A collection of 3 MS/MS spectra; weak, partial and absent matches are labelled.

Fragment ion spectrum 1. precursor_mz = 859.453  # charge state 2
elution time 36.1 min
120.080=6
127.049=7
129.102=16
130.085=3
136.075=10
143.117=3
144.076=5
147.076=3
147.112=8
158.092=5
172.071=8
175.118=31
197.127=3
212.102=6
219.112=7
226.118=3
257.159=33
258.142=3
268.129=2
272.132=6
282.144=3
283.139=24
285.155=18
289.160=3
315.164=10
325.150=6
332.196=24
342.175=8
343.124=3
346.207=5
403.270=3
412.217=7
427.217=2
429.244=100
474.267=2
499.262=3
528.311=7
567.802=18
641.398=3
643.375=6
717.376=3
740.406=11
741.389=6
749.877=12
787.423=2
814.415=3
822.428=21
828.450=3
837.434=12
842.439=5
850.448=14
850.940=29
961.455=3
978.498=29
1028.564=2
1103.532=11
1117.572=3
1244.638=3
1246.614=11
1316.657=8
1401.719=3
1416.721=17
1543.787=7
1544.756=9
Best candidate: (cam)-NLGIERPTYTNLNR - 85%
Peak labels:
120.080=6 "?"
127.049=7 "?"
129.102=16 "?"
130.085=3 "?"
136.075=10 "immonium Y"
143.117=3 "?"
144.076=5 "a1"
147.076=3 "?"
147.112=8 "?"
158.092=5 "y1-17"
172.071=8 "b1"
175.118=31 "y1"
197.127=3 "?"
212.102=6 "?"
219.112=7 "?"
226.118=3 "?"
257.159=33 "a2"
258.142=3 "?"
268.129=2 "b2-17"
272.132=6 "y2-17"
282.144=3 "?"
283.139=24 "?"
285.155=18 "b2"
289.160=3 "y2"
315.164=10 "?"
325.150=6 "b3-17"
332.196=24 "?"
342.175=8 "b3"
343.124=3 "?"
346.207=5 "?"
403.270=3 "?"
412.217=7 "?"
427.217=2 "?"
429.244=100 "?"
474.267=2 "?"
499.262=3 "y4-17"
528.311=7 "?"
567.802=18 "y9(2+)"
641.398=3 "?"
643.375=6 "?"
717.376=3 "y12(2+)"
740.406=11 "b6"
741.389=6 "?"
749.877=12 "?"
787.423=2 "?"
814.415=3 "?"
822.428=21 "?"
828.450=3 "?"
837.434=12 "?"
842.439=5 "?"
850.448=14 "parent-18(2+)"
850.940=29 "parent-17(2+)"
961.455=3 "?"
978.498=29 "y8"
1028.564=2 "?"
1103.532=11 "?"
1117.572=3 "y9-17"
1244.638=3 "?"
1246.614=11 "y10-17"
1316.657=8 "b11"
1401.719=3 "?"
1416.721=17 "y12-17"
1543.787=7 "b13"
1544.756=9 "?"

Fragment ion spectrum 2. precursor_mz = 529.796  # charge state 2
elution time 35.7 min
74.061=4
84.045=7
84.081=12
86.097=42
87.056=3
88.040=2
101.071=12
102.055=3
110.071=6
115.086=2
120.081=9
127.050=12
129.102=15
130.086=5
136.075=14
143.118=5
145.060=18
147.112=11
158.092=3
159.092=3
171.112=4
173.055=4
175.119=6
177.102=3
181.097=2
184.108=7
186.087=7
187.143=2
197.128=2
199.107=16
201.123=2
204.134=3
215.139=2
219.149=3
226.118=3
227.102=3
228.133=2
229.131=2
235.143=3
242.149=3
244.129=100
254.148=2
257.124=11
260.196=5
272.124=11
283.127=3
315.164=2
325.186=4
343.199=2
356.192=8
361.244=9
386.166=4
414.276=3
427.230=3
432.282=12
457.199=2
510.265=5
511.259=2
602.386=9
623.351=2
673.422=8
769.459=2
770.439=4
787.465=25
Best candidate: (cam)-DVNAAVATIK - 70%; D(cam)VNAAVATIK - 20%
The fragments leave the site open.
Peak labels, taking the likeliest candidate:
74.061=4 "immonium T"
84.045=7 "?"
84.081=12 "immonium K-17"
86.097=42 "immonium L/I"
87.056=3 "immonium N"
88.040=2 "immonium D"
101.071=12 "?"
102.055=3 "?"
110.071=6 "?"
115.086=2 "?"
120.081=9 "?"
127.050=12 "?"
129.102=15 "y1-18"
130.086=5 "y1-17"
136.075=14 "?"
143.118=5 "internal-AV-28"
145.060=18 "a1"
147.112=11 "y1"
158.092=3 "internal-NA-28"
159.092=3 "?"
171.112=4 "internal-AV"
173.055=4 "b1"
175.119=6 "?"
177.102=3 "?"
181.097=2 "?"
184.108=7 "?"
186.087=7 "internal-NA"
187.143=2 "internal-TI-28"
197.128=2 "internal-TI-18"
199.107=16 "?"
201.123=2 "?"
204.134=3 "?"
215.139=2 "internal-TI"
219.149=3 "?"
226.118=3 "?"
227.102=3 "?"
228.133=2 "?"
229.131=2 "?"
235.143=3 "?"
242.149=3 "internal-AAV"
244.129=100 "a2"
254.148=2 "?"
257.124=11 "internal-NAA"
260.196=5 "y2"
272.124=11 "b2"
283.127=3 "?"
315.164=2 "?"
325.186=4 "?"
343.199=2 "internal-AVAT"
356.192=8 "internal-VNAA"
361.244=9 "y3"
386.166=4 "b3"
414.276=3 "?"
427.230=3 "?"
432.282=12 "y4"
457.199=2 "b4"
510.265=5 "?"
511.259=2 "?"
602.386=9 "y6"
623.351=2 "?"
673.422=8 "y7"
769.459=2 "y8-18"
770.439=4 "y8-17"
787.465=25 "y8"

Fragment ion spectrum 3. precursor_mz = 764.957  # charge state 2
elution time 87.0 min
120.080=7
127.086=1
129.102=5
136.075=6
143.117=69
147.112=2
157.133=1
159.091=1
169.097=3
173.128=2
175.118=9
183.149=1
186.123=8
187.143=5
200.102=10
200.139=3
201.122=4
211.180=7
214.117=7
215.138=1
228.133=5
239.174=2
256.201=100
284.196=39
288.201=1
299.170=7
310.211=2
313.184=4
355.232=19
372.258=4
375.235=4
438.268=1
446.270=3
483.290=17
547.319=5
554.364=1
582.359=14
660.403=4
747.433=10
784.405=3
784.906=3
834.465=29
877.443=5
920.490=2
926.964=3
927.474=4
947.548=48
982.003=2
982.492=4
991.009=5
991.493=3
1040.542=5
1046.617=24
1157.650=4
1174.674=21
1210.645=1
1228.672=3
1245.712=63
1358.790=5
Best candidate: (cam)-LIAQVISSLTASLR - 85%
Peak labels:
120.080=7 "?"
127.086=1 "?"
129.102=5 "?"
136.075=6 "?"
143.117=69 "a1"
147.112=2 "?"
157.133=1 "?"
159.091=1 "?"
169.097=3 "?"
173.128=2 "internal-IS-28"
175.118=9 "y1"
183.149=1 "?"
186.123=8 "?"
187.143=5 "internal-LT-28"
200.102=10 "internal-AQ"
200.139=3 "internal-QV-28"
201.122=4 "internal-IS"
211.180=7 "?"
214.117=7 "?"
215.138=1 "internal-LT"
228.133=5 "internal-QV"
239.174=2 "?"
256.201=100 "a2"
284.196=39 "b2"
288.201=1 "y2"
299.170=7 "internal-AQV"
310.211=2 "?"
313.184=4 "internal-IAQ"
355.232=19 "b3"
372.258=4 "?"
375.235=4 "y3"
438.268=1 "?"
446.270=3 "y4"
483.290=17 "b4"
547.319=5 "y5"
554.364=1 "a5"
582.359=14 "b5"
660.403=4 "y6"
747.433=10 "y7"
784.405=3 "?"
784.906=3 "?"
834.465=29 "y8"
877.443=5 "?"
920.490=2 "?"
926.964=3 "?"
927.474=4 "?"
947.548=48 "y9"
982.003=2 "?"
982.492=4 "?"
991.009=5 "?"
991.493=3 "?"
1040.542=5 "?"
1046.617=24 "y10"
1157.650=4 "y11-17"
1174.674=21 "y11"
1210.645=1 "?"
1228.672=3 "?"
1245.712=63 "y12"
1358.790=5 "y13"

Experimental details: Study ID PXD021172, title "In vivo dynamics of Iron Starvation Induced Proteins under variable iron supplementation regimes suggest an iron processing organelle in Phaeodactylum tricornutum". Organism(s): Phaeodactylum tricornutum. Conditions of this sample: material: cells. Proteins were subjected to digestion with trypsin. Mass spectrometer: Q Exactive Plus.